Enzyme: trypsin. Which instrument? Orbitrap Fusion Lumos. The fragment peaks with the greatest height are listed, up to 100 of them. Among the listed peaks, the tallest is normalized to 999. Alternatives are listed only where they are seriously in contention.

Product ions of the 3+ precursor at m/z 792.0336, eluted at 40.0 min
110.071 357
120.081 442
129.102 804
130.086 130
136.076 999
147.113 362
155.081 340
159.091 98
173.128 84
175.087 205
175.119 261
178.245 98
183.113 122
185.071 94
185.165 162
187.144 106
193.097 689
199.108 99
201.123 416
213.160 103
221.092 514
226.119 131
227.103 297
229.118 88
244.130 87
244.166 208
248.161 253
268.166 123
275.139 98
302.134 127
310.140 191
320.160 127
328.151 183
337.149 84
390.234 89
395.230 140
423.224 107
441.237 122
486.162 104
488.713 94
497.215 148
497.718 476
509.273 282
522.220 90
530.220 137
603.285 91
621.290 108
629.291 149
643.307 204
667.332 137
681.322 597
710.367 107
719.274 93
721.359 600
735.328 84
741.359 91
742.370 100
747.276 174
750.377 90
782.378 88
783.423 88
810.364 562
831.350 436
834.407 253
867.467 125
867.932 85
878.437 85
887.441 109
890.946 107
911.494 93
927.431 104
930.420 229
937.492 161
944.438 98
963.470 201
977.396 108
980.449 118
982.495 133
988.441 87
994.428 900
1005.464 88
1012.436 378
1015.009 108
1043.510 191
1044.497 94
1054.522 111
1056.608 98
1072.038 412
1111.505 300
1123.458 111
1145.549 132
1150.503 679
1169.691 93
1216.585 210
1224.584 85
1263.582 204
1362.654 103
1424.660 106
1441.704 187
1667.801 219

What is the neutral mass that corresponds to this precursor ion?
(m/z − 1.00728) × 3 = 2373.079 Da.

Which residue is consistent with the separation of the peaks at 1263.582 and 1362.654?
Taking the difference yields 99.072, in agreement with valine (V), residue mass 99.068.

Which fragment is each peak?
147.113: y1, 248.161: y2, 395.230: y3, 509.273: y4, 681.322: y6, 810.364: y7, 1012.436: y8, 1111.505: y9, 1224.584: y10, 221.092: b2, 320.160: b3, 522.220: b5, 621.290: b6, 1150.503: b11, 1263.582: b12, 1362.654: b13, 129.102: y1-H2O, 130.086: y1-NH3, 994.428: y8-H2O, 497.718: y8-H2O^2, 193.097: a2, 185.165: int(LV-CO), 201.123: int(DL-CO), 213.160: int(LV), 229.118: int(DL), 302.134: int(VSD), 120.081: Imm-F, 136.076: Imm-Y, 159.091: Imm-W

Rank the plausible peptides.
GYVSDVKGDNDLVW[Oxidation]EGDNFTK [90%]

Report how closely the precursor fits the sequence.
We calculate m/z 792.0326, so the error is +1.2 ppm.

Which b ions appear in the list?
b2, b3, b5, b6, b11, b12 and b13.

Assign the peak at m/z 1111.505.
That's y9 at m/z 1111.505, in other words the last 9 residues (VWEGDNFTK), charge 1+.

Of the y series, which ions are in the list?
y1, y2, y3, y4, y6, y7, y8, y9 and y10.